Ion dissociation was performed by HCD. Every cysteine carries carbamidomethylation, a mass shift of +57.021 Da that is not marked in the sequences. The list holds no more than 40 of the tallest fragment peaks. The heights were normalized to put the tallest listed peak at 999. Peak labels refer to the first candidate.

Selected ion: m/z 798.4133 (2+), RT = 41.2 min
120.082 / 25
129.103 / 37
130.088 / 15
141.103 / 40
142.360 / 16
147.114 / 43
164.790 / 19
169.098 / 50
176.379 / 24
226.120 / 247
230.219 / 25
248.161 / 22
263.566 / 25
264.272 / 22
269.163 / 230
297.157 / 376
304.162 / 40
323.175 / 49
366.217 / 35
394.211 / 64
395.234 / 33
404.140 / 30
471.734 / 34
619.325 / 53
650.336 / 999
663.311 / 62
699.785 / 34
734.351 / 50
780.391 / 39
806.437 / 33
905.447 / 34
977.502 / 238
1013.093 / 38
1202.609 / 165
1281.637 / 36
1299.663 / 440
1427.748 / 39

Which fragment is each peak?
immonium F	120.08
y1-H2O	129.10
y1-NH3	130.09
a2	141.10
y1	147.11
b2	169.10
b3	226.12
y2	248.16
a4	269.16
b4	297.16
internal PPQ	323.18
a5	366.22
b5	394.21
y3	395.23
b7	619.33
y11++	650.34
internal PPQPQD	663.31
y8	977.50
y10	1202.61
y11	1299.66

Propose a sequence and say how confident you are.
PAGAPPQPQDLEFTK, confident, 99%

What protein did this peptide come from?
Cytochrome b-c1 complex subunit 2, mitochondrial (UQCRC2, P22695), residues 28 to 42.